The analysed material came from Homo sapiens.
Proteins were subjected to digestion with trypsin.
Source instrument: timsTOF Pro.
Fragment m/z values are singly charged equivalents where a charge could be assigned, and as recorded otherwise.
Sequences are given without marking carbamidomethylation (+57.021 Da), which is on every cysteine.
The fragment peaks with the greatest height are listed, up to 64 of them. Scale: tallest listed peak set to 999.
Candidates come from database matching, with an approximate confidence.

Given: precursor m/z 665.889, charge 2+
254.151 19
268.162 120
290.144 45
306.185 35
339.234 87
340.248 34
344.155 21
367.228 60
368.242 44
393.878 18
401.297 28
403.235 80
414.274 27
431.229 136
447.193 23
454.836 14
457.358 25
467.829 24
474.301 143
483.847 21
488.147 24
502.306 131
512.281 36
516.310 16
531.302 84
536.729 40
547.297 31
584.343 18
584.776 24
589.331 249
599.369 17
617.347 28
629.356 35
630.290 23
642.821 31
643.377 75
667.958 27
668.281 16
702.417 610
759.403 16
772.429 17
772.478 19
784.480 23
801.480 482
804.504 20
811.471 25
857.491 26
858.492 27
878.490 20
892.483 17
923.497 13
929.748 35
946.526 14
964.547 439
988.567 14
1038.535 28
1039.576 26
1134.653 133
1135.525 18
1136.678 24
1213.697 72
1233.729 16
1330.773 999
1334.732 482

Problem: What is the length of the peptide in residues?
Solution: The peptide is 12 residues long.

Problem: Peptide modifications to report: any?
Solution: No modification to report.

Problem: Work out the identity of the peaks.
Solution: 474.301 is y4, 589.331 is y5, 702.417 is y6, 801.480 is y7, 964.547 is y8, 1134.653 is y10, 254.151 is b3, 367.228 is b4, 629.356 is b6, 857.491 is b8, 946.526 is y8-H2O, 1213.697 is y11-H2O, 512.281 is b5-H2O, 1039.576 is b10-H2O, 1330.773 is p, 431.229 is internal-PGLY, 643.377 is internal-PGLYVI, 858.492 is b8 isotope

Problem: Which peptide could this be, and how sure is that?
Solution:
1. VPGLYVIDSIVR [99%]

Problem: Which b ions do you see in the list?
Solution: b3, b4, b6 and b8.

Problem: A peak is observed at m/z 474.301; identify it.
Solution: The peak at m/z 474.301 is the ion y4, which here means the last 4 residues (SIVR), charge 1+.

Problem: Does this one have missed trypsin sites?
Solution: None were missed.